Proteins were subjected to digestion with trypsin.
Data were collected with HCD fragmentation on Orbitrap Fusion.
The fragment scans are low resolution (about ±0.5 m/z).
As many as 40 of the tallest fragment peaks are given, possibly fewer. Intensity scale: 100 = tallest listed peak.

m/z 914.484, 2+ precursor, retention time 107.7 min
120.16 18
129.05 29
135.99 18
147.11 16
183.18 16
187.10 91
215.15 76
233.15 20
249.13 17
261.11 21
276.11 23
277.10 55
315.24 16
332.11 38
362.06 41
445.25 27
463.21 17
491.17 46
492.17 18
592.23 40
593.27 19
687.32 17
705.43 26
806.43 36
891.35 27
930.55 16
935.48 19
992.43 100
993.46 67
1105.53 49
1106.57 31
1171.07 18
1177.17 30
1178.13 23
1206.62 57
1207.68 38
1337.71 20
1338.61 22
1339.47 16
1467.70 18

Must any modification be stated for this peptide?
Nope.

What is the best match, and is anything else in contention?
TLFEMTLGETLFLNAK
Estimated confidence: 99%

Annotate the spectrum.
y9 = 992.43; a2 = 187.10; b2 = 215.15; y9 iso1 = 993.46; y11 = 1206.62; y10 = 1105.53; b4 = 491.17; b3 = 362.06; y5 = 592.23; y3 = 332.11; y11 iso1 = 1207.68; y7 = 806.43; y10 iso1 = 1106.57; y1-H2O = 129.05; y4 = 445.25; y6 = 705.43; y12 = 1337.71; y5 iso1 = 593.27; y8 = 935.48; b4 iso1 = 492.17; immonium F = 120.16; y6-H2O = 687.32; a4 = 463.21; y1 = 147.11

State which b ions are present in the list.
b2, b3 and b4.

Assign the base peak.
You are looking at y9 at m/z 992.43, which corresponds to the last 9 residues (GETLFLNAK), charge 1+.